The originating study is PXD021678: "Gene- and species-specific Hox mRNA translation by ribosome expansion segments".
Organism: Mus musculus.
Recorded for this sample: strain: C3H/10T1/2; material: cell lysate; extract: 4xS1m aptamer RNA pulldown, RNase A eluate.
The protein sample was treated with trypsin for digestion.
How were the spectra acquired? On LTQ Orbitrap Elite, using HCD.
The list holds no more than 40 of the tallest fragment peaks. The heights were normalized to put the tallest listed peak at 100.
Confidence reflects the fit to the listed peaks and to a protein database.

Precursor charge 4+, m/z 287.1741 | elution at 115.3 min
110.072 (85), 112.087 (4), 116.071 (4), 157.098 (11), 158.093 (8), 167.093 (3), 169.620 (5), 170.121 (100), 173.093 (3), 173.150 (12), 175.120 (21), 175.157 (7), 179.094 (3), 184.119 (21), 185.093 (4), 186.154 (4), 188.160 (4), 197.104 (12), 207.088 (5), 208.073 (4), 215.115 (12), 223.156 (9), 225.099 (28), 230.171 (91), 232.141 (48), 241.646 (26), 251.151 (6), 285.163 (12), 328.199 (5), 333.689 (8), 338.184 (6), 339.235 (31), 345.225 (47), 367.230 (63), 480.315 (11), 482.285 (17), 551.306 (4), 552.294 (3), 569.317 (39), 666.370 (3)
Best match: (+229.16)-HLPSHIGR
Confidence in the match: 0.99
Modified residues: a TMT 6/10/11-plex tag on the N-terminus; Theoretical neutral mass: 1144.6668 Da; Mass error: +0.4 ppm; Matched intensity: 81%; Bond coverage: 7 of 7; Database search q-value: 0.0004; Protein match: Ribosomal L1 domain-containing protein 1 (Rsl1d1, Q8BVY0); Position in protein: 163-170; Taxon: Mus musculus; Measured neutral mass: 1144.667 Da
Interpreted peaks: [(110.072, "imm H"), (112.087, "imm R-NH3"), (157.098, "int PS-CO"), (158.093, "y1-NH3"), (175.120, "y1"), (184.119, "b1++"), (185.093, "int PS"), (197.104, "int SH-CO"), (207.088, "int SH-H2O"), (215.115, "y2-NH3"), (223.156, "int HI-CO"), (225.099, "int SH"), (230.171, "whole tag"), (232.141, "y2"), (241.646, "y4++"), (251.151, "int HI"), (285.163, "y5++"), (328.199, "y3-NH3"), (333.689, "y6++"), (338.184, "int SHI"), (339.235, "a1"), (345.225, "y3"), (367.230, "b1"), (480.315, "b2"), (482.285, "y4"), (551.306, "y5-H2O"), (552.294, "y5-NH3"), (569.317, "y5"), (666.370, "y6")]